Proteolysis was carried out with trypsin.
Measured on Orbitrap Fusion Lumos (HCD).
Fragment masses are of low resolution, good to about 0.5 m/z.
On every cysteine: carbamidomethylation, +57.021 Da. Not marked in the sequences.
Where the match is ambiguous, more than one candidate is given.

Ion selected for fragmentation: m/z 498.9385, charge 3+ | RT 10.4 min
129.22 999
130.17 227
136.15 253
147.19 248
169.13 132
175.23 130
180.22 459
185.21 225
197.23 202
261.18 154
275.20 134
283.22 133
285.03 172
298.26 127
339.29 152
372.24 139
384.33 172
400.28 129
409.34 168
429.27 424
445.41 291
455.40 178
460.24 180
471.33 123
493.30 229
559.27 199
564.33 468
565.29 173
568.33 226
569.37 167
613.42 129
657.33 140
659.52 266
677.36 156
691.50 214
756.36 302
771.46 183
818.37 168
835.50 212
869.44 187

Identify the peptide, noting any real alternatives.
LM(ox)GDKVSAIAAM(ox)KK (very strong, 99%)

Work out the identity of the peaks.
[(129.22, "y1-H2O"), (147.19, "y1"), (261.18, "b2"), (275.20, "y2"), (339.29, "y6++"), (493.30, "y4"), (564.33, "y5"), (565.29, "y5 13C"), (677.36, "y6"), (691.50, "y13++"), (818.37, "b8"), (835.50, "y8")]

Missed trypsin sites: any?
2, C-terminal to K5 and K13.

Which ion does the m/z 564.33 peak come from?
At m/z 564.33 the ion is y5, which denotes the last 5 residues (AAMKK), charge 1+.

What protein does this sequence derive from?
Biotin carboxylase (accC, Q8X9B6), residues 112 to 125.